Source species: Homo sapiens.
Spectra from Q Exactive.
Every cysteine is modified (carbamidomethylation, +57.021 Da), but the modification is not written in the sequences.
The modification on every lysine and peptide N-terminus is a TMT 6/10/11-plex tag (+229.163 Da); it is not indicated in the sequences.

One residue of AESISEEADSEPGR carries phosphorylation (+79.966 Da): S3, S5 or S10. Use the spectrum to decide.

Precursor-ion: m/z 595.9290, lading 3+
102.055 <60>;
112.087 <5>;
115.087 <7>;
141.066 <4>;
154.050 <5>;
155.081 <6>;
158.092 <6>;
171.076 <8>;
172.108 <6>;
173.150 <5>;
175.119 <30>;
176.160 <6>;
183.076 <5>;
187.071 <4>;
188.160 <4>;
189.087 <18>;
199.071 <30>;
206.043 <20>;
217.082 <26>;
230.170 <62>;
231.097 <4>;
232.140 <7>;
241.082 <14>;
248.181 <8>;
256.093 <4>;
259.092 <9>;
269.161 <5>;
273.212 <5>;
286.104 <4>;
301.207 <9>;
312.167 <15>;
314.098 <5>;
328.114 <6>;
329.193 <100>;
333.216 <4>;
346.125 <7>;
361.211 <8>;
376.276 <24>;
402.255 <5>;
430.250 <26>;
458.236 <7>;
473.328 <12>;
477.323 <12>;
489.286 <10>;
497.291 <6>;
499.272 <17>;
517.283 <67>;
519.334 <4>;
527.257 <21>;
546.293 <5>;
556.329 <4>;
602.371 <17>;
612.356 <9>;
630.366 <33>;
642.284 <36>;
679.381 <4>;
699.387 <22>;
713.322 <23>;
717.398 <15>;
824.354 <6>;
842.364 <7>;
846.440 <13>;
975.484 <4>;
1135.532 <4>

Putting the modification on S10 matches b5 at 717.398, b6 at 846.440 and b7 at 975.484; putting it on S5 does not. S10 fits b3 at 517.283, b4 at 630.366 and b5 at 717.398; the alternative, S3, fails to. Assigned site S10: AESISEEADS[Phospho]EPGR.

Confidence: 0.99
Fragment matches:
* 102.055 = imm E
* 112.087 = imm R-17
* 155.081 = internal PG
* 158.092 = y1-17
* 175.119 = y1
* 187.071 = internal AD
* 189.087 = internal ES-28
* 199.071 = internal ES-18
* 217.082 = internal ES
* 230.170 = whole tag
* 231.097 = internal EE-28
* 232.140 = y2
* 241.082 = internal EE-18
* 259.092 = internal EE
* 273.212 = a1
* 301.207 = b1
* 312.167 = y3-17
* 328.114 = internal SEE-18
* 329.193 = y3
* 346.125 = internal SEE
* 402.255 = a2
* 430.250 = b2
* 458.236 = y4
* 489.286 = a3
* 499.272 = b3-18
* 517.283 = b3
* 527.257 = y5-98
* 602.371 = a4
* 612.356 = b4-18
* 630.366 = b4
* 642.284 = y6-98
* 699.387 = b5-18
* 713.322 = y7-98
* 717.398 = b5
* 842.364 = y8-98
* 846.440 = b6
* 975.484 = b7